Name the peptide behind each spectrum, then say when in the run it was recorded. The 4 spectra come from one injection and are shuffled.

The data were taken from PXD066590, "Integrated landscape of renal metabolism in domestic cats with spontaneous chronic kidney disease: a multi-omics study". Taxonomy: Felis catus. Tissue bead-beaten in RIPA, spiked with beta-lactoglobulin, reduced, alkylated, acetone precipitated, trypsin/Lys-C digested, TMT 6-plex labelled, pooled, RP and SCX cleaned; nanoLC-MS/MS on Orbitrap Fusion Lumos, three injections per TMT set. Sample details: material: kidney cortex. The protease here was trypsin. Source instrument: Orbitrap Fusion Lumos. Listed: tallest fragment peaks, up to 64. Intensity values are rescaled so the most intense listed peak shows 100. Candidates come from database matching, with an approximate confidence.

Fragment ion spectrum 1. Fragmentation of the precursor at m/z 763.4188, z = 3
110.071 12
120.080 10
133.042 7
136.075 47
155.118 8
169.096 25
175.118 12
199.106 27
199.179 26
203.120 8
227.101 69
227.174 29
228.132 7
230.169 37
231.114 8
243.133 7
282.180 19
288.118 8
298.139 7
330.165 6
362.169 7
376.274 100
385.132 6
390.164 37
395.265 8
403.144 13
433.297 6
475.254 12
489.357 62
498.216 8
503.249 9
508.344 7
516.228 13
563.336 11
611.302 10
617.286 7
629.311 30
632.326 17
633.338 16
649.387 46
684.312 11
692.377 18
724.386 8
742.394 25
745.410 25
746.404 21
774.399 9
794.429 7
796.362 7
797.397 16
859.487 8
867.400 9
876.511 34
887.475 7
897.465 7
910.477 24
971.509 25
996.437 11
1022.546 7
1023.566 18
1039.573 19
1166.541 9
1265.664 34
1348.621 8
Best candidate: ILIDTGEPAIPEYINC[Carbamidomethyl]LK[TMT6plex]
Confidence: 0.99
Labelled peaks:
- y1, 376.27
- y2, 489.36
- y3, 649.39
- y5, 876.51
- y6, 1039.57
- y8, 1265.66
- y8++, 633.34
- b2, 227.17
- b7, 742.39
- b9, 910.48
- b10, 1023.57
- y4-NH3, 746.40
- y5-NH3, 859.49
- y6-NH3, 1022.55
- b7-H2O, 724.39
- a2, 199.18
- internal-PA, 169.10
- internal-EP-CO, 199.11
- internal-EP, 227.10
- internal-IN, 228.13
- internal-PAI, 282.18
- internal-TGE, 288.12
- internal-EPA, 298.14
- internal-IDT, 330.17
- internal-PEY, 390.16
- internal-DTGE, 403.14
- internal-IPEY, 503.25
- internal-PEYIN, 617.29
- imm C(cam), 133.04
- imm Y, 136.08
- cleaved tag, 230.17
RT: 147.2 min

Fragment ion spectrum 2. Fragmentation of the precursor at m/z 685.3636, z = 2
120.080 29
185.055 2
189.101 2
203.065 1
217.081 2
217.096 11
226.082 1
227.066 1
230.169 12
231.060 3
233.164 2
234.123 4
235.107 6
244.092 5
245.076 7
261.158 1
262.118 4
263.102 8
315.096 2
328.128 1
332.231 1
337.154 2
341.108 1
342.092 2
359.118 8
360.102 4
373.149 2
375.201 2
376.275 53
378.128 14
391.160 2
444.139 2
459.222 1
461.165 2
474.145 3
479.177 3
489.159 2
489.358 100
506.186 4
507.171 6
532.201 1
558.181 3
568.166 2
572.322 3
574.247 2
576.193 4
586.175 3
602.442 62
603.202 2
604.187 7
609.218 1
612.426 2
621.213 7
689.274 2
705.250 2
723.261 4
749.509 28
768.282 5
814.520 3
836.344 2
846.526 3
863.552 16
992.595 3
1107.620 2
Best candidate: FDDENFILK[TMT6plex]
Confidence: 0.99
Labelled peaks:
- y1, 376.28
- y2, 489.36
- y3, 602.44
- y4, 749.51
- y5, 863.55
- y6, 992.60
- y7, 1107.62
- b2, 263.10
- b3, 378.13
- b4, 507.17
- b5, 621.21
- b6, 768.28
- y5-NH3, 846.53
- b4-H2O, 489.16
- b5-H2O, 603.20
- b5-NH3, 604.19
- a2, 235.11
- a4, 479.18
- internal-DD-CO, 203.07
- internal-DE-CO, 217.08
- internal-EN-H2O, 226.08
- internal-DE-H2O, 227.07
- internal-DD, 231.06
- internal-FI-CO, 233.16
- internal-NF-CO, 234.12
- internal-EN, 244.09
- internal-DE, 245.08
- internal-FI, 261.16
- internal-NF, 262.12
- internal-DEN-H2O, 341.11
- internal-DDE-H2O, 342.09
- internal-DEN, 359.12
- internal-DDE, 360.10
- internal-ENF-H2O, 373.15
- internal-NFI, 375.20
- internal-ENF, 391.16
- internal-DDEN, 474.15
- internal-DENF, 506.19
- imm F, 120.08
- cleaved tag, 230.17
RT: 117.4 min

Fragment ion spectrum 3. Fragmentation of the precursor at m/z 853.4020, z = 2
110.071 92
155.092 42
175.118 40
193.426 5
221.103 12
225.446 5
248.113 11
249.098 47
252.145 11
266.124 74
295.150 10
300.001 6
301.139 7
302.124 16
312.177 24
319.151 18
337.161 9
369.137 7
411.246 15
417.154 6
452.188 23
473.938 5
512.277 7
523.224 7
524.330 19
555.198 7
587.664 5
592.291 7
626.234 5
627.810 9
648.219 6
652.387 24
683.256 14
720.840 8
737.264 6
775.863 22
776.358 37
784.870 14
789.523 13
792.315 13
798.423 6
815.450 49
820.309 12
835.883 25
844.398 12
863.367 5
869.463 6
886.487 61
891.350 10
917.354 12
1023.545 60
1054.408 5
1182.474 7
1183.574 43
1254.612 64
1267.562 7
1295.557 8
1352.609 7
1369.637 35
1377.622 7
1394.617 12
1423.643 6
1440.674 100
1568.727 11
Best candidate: HQADAC[Carbamidomethyl]HAYQIVHR
Confidence: 0.99
Labelled peaks:
- y1, 175.12
- y2, 312.18
- y3, 411.25
- y4, 524.33
- y5, 652.39
- y6, 815.45
- y7, 886.49
- y8, 1023.55
- y8++, 512.28
- y9, 1183.57
- y9++, 592.29
- y10, 1254.61
- y10++, 627.81
- y11, 1369.64
- y12, 1440.67
- y12++, 720.84
- y13, 1568.73
- y13++, 784.87
- b2, 266.12
- b3, 337.16
- b4, 452.19
- b5, 523.22
- b6, 683.26
- b7, 820.31
- b8, 891.35
- b9, 1054.41
- b10, 1182.47
- b11, 1295.56
- b12, 1394.62
- y2-NH3, 295.15
- y6-NH3, 798.42
- y7-NH3, 869.46
- y11-NH3, 1352.61
- y12-NH3, 1423.64
- y13-H2O++, 775.86
- y13-NH3++, 776.36
- b2-H2O, 248.11
- b2-NH3, 249.10
- b3-H2O, 319.15
- a7, 792.32
- a11, 1267.56
- precursor-H2O++, 844.40
- imm H, 110.07
RT: 19.4 min

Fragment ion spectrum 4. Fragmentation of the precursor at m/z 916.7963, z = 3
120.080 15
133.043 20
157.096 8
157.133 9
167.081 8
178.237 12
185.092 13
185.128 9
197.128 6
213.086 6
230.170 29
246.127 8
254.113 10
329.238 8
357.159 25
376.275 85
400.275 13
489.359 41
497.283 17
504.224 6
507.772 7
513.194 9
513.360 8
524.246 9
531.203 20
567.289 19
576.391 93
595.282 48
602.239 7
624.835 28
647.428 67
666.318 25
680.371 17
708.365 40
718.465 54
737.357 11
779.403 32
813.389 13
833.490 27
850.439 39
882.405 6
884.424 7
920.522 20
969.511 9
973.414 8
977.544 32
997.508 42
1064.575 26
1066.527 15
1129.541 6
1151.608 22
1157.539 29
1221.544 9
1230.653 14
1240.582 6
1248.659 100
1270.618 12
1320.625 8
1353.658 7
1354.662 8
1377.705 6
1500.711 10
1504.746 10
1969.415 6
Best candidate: LASGEHIAAFC[Carbamidomethyl]LTEPSSGSDAASIK[TMT6plex]
Confidence: 0.99
Labelled peaks:
- y1, 376.28
- y2, 489.36
- y3, 576.39
- y4, 647.43
- y5, 718.47
- y6, 833.49
- y7, 920.52
- y8, 977.54
- y9, 1064.58
- y10, 1151.61
- y11, 1248.66
- y11++, 624.84
- y12, 1377.71
- b2, 185.13
- b6, 595.28
- b7, 708.37
- b8, 779.40
- b9, 850.44
- b10, 997.51
- b11, 1157.54
- b12, 1270.62
- b14, 1500.71
- y11-H2O, 1230.65
- b13-H2O, 1353.66
- a2, 157.13
- a6, 567.29
- a7, 680.37
- a10, 969.51
- a11, 1129.54
- internal-PS-CO, 157.10
- internal-PS-H2O, 167.08
- internal-PS, 185.09
- internal-PSSGSD, 531.20
- imm F, 120.08
- imm C(cam), 133.04
- cleaved tag, 230.17
- b13-H2O isotope, 1354.66
RT: 103.7 min